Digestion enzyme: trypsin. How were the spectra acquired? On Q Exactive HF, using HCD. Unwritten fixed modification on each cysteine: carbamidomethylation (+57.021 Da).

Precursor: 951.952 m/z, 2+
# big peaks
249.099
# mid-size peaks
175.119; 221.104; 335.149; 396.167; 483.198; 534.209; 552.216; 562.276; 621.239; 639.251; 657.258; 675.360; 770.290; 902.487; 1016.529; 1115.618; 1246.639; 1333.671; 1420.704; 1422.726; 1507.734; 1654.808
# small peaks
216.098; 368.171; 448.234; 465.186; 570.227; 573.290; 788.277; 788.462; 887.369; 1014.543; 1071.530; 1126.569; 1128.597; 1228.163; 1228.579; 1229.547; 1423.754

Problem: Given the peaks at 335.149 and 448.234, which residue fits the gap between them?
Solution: Peak-to-peak difference 113.085; matches leucine or isoleucine (L/I), residue mass 113.084.

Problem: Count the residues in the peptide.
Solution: The peptide is 16 residues long.

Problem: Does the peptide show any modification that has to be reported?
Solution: The answer is yes: cyclisation to pyroglutamate on the N-terminus.

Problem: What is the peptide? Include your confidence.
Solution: [Gln->pyro-Glu]-QHFSSSMVNNIINLCR, 99%

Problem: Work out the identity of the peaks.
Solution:
b2	249.099
y8	1016.529
b3	396.167
y13	1507.734
y4	562.276
y11	1333.671
b4	483.198
y12	1420.704
b6-H2O	639.251
y5	675.360
a2	221.104
y10	1246.639
b7-H2O	770.290
y7	902.487
y14	1654.808
b5-H2O	552.216
y1	175.119
y2	335.149
b6	657.258
b4-H2O	465.186
b5	570.227
b8	887.369
y3	448.234
a3	368.171

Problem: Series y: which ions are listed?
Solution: y1, y2, y3, y4, y5, y7, y8, y10, y11, y12, y13 and y14.

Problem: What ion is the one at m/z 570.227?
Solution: That peak, m/z 570.227, is b5: the first 5 residues (QHFSS), charge 1+.